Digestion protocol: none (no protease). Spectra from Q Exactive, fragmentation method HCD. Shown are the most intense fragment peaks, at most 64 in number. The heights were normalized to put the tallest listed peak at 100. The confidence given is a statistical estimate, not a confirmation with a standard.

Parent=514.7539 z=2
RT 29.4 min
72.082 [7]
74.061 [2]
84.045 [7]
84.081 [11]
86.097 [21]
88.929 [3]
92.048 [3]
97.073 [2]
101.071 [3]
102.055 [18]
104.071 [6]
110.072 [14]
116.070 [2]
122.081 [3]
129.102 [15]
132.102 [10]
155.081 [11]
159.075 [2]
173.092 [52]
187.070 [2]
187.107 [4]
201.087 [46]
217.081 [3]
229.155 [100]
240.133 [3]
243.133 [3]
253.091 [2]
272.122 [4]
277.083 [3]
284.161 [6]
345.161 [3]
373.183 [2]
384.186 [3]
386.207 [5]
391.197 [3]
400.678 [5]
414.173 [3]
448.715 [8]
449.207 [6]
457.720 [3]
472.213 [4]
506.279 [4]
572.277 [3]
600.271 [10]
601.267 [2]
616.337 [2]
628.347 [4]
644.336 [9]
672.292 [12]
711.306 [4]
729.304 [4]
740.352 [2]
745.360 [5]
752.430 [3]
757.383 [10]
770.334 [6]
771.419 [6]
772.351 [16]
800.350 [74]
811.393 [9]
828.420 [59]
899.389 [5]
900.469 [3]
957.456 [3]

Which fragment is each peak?
132.10 y1 +L | 229.16 y2 +P | 628.35 y5 +RDQ | 757.38 y6 +E | 828.42 y7 +A | 957.46 y8 +E | 201.09 b2 +AE | 272.12 b3 +A | 672.29 b6 +ERD | 800.35 b7 +Q | 400.68 b7 2+ | 449.21 b8 2+ +P | 740.35 y6-NH3 | 811.39 y7-NH3 | 173.09 a2 | 472.21 internal AERD | 84.05 imm. E-H2O | 86.10 imm. L/I | 101.07 imm. Q | 102.06 imm. E

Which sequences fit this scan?
#1 AEAERDQPL (prob. 99%)